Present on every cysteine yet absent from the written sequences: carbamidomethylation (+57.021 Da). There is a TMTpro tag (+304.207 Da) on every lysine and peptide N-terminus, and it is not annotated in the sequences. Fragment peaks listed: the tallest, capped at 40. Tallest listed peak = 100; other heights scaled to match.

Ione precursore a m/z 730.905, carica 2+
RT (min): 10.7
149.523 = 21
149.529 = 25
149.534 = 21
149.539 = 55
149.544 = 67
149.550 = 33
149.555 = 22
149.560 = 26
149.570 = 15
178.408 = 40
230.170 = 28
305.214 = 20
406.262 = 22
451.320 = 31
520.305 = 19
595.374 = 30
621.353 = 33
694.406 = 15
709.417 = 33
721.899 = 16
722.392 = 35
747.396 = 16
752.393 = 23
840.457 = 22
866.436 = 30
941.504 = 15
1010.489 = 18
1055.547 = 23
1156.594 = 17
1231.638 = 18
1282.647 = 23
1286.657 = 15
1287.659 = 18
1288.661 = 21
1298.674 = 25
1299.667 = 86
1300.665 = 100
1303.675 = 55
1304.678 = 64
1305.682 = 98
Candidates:
* TNTMNGSK - 0.99
PTMs: only the fixed ones | Calculated mass: 1459.7950 Da | Intensity explained: 29% | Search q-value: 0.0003 | Organism: Homo sapiens | Observed mass: 1459.795 Da | Residues the ladder does not order: G6-S7
Ions assigned:
| m/z | ion |
|---|---|
| 451.320 | y1 |
| 595.374 | y3 |
| 709.417 | y4 |
| 840.457 | y5 |
| 941.504 | y6 |
| 1055.547 | y7 |
| 406.262 | b1 |
| 520.305 | b2 |
| 621.353 | b3 |
| 752.393 | b4 |
| 866.436 | b5 |
| 1010.489 | b7 |
| 721.899 | prec-H2O^2 |
| 722.392 | prec-NH3^2 |
| 305.214 | tag ion |

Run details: Sampled organism(s): Homo sapiens. Sample details: strain: HCT116; material: cell lysate; extract: soluble fraction after 48-58 °C heat gradient; multiplexed treatments: water control, O-acetyl-ADP-ribose, ADP-ribose, nicotinamide, NAD, AMP (1 mM each). The protease here was trypsin. Spectra were acquired by HCD fragmentation; the instrument was Orbitrap Fusion Lumos.